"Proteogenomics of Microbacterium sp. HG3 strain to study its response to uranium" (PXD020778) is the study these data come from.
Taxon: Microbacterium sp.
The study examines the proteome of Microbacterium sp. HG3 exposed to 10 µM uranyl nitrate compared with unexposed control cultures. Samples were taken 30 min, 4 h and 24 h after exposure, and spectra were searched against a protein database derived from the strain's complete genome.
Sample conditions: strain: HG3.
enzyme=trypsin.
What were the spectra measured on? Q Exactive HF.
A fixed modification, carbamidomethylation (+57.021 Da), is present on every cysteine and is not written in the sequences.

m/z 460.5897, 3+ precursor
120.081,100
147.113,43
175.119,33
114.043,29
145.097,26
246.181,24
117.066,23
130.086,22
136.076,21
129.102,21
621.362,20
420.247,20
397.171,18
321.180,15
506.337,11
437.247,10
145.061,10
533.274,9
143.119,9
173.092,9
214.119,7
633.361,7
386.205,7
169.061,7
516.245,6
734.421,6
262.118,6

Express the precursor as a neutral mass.
1378.747 Da, found by subtracting 1.00728 from the m/z and multiplying the difference by 3.

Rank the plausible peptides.
- TAVNFLTNVVSSK (99%)

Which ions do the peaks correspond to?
[(147.113, "y1"), (321.180, "y3"), (420.247, "y4"), (633.361, "y6"), (173.092, "b2"), (386.205, "b4"), (533.274, "b5"), (129.102, "y1-H2O"), (130.086, "y1-NH3"), (516.245, "b5-NH3"), (145.097, "a2"), (214.119, "internal VN"), (262.118, "internal NF"), (120.081, "immonium F")]

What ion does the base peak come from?
m/z 120.081: immonium F, the immonium ion of phenylalanine.